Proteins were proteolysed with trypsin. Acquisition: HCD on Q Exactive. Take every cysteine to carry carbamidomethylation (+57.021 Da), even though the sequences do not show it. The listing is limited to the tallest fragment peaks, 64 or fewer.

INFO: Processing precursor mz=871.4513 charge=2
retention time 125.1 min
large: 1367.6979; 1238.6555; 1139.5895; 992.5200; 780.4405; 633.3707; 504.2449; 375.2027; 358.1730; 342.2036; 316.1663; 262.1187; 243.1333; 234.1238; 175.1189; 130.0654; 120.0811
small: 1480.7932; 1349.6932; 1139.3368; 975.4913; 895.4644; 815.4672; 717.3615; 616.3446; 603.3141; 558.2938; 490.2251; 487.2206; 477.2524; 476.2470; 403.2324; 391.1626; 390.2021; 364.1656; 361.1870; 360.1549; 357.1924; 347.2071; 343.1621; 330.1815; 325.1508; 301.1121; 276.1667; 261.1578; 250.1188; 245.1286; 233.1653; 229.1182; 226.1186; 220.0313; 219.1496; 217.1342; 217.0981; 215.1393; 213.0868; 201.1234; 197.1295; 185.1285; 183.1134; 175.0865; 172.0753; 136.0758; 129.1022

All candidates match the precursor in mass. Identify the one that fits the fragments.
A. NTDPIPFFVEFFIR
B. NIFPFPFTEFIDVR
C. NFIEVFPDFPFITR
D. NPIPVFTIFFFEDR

(C)

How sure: 99%
Assigned peaks: 120.0811 (immonium F); 175.1189 (y1); 197.1295 (int(IT-18)); 201.1234 (int(EV-28)); 213.0868 (int(PD)); 215.1393 (int(IT)); 217.1342 (int(FP-28)); 229.1182 (int(EV)); 233.1653 (int(FI-28)); 234.1238 (a2); 243.1333 (int(IE)); 245.1286 (int(FP)); 261.1578 (int(FI)); 262.1187 (b2); 276.1667 (y2); 342.2036 (int(IEV)); 347.2071 (a3); 357.1924 (b3-18); 358.1730 (b3-17); 360.1549 (int(FPD)); 375.2027 (b3); 390.2021 (int(FIE)); 476.2470 (a4); 487.2206 (b4-17); 504.2449 (b4); 603.3141 (b5); 616.3446 (y5-17); 633.3707 (y5); 717.3615 (int(PDFPFI)); 780.4405 (y6); 895.4644 (y7); 975.4913 (y8-17); 992.5200 (y8); 1139.5895 (y9); 1238.6555 (y10); 1349.6932 (y11-18); 1367.6979 (y11); 1480.7932 (y12)